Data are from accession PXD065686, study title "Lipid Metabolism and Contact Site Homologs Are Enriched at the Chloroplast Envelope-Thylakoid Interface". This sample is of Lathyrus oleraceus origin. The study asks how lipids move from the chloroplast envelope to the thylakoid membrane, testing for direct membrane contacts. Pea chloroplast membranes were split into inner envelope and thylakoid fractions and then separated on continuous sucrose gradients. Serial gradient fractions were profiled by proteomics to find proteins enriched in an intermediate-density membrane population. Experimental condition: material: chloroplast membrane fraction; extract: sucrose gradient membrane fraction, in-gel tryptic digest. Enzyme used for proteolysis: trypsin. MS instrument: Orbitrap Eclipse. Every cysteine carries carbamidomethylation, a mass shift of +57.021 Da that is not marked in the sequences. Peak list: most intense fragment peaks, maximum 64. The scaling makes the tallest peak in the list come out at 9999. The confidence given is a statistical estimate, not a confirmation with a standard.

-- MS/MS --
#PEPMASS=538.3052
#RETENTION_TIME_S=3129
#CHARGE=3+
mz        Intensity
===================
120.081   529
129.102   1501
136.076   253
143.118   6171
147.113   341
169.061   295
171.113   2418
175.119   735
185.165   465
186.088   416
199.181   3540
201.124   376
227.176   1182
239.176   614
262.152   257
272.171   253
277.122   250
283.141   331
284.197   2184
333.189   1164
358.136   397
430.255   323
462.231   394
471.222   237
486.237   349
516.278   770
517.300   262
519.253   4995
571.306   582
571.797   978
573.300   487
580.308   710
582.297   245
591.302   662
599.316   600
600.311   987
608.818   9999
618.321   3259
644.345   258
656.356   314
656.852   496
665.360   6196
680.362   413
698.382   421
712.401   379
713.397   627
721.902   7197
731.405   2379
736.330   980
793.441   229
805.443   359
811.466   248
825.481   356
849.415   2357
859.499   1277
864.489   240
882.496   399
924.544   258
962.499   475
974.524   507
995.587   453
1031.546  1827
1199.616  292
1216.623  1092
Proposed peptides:
  AVLIGQGDKLVGEASR: near certain, 99%
Modifications: none; Molecular formula: C69H121N21O23; Calculated monoisotopic mass: 1611.8944 Da; Precursor mass error: -0.4 ppm; Protein match: NAD(P)-binding domain-containing protein (KIW84_022209, A0A9D4YBX7); Position in protein: 265-280; Protein's organism: Pisum sativum; Observed mass: 1611.894 Da; Order taken from the database: A1-V2
Fragment ions: a2 143.118, b2 171.113, y1 175.119, internal GQ 186.088, internal LI-CO 199.181, internal LI 227.176, y2 262.152, b3 284.197, y3 333.189, internal GQGD 358.136, y8++ 430.255, y4 462.231, y10++ 516.278, y5 519.253, y11-H2O++ 571.306, y11-NH3++ 571.797, y11++ 580.308, y6-H2O 600.311, y12++ 608.818, y6 618.321, y13-H2O++ 656.356, y13-NH3++ 656.852, y13++ 665.360, y7-H2O 713.397, y14++ 721.902, y7 731.405, y8 859.499, b9-H2O 864.489, y9 974.524, b10 995.587, y10 1031.546, y12 1216.623